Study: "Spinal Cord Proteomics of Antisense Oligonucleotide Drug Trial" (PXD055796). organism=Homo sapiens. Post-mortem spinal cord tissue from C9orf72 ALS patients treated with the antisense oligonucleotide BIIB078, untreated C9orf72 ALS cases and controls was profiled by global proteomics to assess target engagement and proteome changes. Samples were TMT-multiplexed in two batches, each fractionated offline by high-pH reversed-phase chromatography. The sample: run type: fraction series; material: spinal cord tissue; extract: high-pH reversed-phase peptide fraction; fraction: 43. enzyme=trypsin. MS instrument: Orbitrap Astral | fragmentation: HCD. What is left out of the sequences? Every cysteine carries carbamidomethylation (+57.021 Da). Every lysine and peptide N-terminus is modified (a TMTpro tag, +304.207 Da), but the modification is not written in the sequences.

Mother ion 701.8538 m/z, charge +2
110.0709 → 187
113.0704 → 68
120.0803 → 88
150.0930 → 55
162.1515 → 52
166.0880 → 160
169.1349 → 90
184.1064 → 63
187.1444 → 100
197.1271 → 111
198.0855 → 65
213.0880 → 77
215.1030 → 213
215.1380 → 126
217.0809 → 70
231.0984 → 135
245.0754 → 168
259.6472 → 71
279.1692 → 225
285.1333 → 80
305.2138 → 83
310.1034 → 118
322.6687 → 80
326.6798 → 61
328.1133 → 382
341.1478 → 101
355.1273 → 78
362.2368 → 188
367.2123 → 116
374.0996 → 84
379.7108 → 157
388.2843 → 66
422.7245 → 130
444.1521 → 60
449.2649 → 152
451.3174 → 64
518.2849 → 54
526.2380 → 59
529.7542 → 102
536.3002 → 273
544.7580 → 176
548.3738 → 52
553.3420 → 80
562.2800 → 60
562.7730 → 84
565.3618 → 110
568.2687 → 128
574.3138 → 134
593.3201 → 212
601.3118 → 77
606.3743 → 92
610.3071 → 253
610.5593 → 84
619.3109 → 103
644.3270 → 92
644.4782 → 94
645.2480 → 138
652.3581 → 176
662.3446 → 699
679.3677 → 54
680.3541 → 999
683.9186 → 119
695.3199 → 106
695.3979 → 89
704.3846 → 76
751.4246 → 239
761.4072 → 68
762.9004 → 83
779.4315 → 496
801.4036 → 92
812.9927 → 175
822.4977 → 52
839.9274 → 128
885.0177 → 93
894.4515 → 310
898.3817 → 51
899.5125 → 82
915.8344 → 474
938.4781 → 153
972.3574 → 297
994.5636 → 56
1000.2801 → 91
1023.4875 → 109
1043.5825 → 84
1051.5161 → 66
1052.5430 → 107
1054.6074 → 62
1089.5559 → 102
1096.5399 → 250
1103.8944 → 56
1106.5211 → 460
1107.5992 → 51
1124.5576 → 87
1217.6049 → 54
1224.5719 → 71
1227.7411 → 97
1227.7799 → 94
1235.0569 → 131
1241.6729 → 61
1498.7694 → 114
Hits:
1. GSSGSVDETLF: 0.99
PTMs: only the fixed ones
Formula: C54[13C]7H96N12[15N]2O23
Monoisotopic mass: 1401.6948 Da
Precursor error: -1.3 ppm
Matched intensity: 38%
Bonds covered: 10 of 10
From protein: Reticulon-4 (RTN4, Q9NQC3)
Residues: 180-190
Organism: Homo sapiens
Order not fixed by the main ion series: none
Interpreted peaks:
120.0803	imm(F)
166.0880	y1
279.1692	y2
305.2138	cleaved tag
362.2368	b1
449.2649	b2
518.2849	b3-H2O
536.3002	b3
593.3201	b4
652.3581	a5
662.3446	b5-H2O
680.3541	b5
751.4246	a6
761.4072	b6-H2O
779.4315	b6
894.4515	b7
1023.4875	b8
1096.5399	a9
1106.5211	b9-H2O
1124.5576	b9